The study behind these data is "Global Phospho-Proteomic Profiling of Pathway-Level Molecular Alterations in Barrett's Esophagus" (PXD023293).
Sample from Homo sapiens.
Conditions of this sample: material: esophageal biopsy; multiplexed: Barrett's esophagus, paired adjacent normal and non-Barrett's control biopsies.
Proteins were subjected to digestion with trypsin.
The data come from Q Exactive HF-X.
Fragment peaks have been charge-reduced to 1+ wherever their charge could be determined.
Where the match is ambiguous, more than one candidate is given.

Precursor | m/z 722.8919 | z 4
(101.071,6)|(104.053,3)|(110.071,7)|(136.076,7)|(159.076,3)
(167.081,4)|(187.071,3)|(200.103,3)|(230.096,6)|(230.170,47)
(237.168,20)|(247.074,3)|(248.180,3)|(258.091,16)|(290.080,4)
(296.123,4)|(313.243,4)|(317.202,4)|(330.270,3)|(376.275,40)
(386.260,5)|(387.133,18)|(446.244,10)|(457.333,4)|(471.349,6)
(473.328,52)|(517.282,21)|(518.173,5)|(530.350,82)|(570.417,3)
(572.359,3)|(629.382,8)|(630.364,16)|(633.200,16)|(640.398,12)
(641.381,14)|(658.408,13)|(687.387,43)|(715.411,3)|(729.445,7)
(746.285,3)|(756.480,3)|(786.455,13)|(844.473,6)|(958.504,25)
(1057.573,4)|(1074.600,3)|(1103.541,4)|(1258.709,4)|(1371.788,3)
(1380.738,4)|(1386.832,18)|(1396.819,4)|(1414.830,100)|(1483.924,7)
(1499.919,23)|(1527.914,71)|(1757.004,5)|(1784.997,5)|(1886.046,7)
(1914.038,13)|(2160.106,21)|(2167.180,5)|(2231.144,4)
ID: [TMT6plex]-SEALGVGDVK[TMT6plex]LPC[Carbamidomethyl]EMDAQGPK[TMT6plex]
Reliability: 0.99
Other contenders: nothing close
Mods: a TMT 6/10/11-plex tag on the N-terminus, a TMT 6/10/11-plex tag on K10, carbamidomethylation on C13 and a TMT 6/10/11-plex tag on K21; Theoretical neutral mass: 2887.5392 Da; Explained intensity: 92%; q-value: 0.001; Source protein: Testin (TES, Q9UGI8); Taxon: Homo sapiens; Measured neutral mass: 2887.538 Da; Order not shown by the fragments: G7-D8, P12-C13
Matched peaks:
mz,ion
376.275,y1
473.328,y2
237.168,y2^2+
530.350,y3
658.408,y4
729.445,y5
844.473,y6
317.202,b1
446.244,b2
517.282,b3
630.364,b4
687.387,b5
786.455,b6
958.504,b8
1057.573,b9
1414.830,b10
1527.914,b11
1784.997,b13
1914.038,b14
2160.106,b16
2231.144,b17
640.398,y4-H2O
641.381,y4-NH3
1396.819,b10-H2O
1386.832,a10
1499.919,a11
1757.004,a13
1886.046,a14
159.076,internal DA-CO
187.071,internal DA
200.103,internal AQ
230.096,internal PC[Carbamidomethyl]-CO
247.074,internal MD
258.091,internal PC[Carbamidomethyl]
290.080,internal C[Carbamidomethyl]E
387.133,internal PC[Carbamidomethyl]E
457.333,internal VK[TMT6plex]
471.349,internal K[TMT6plex]L
518.173,internal PC[Carbamidomethyl]EM
570.417,internal VK[TMT6plex]L
572.359,internal DVK[TMT6plex]
629.382,internal GDVK[TMT6plex]
633.200,internal PC[Carbamidomethyl]EMD
101.071,imm(Q)
104.053,imm(M)
230.170,cleaved tag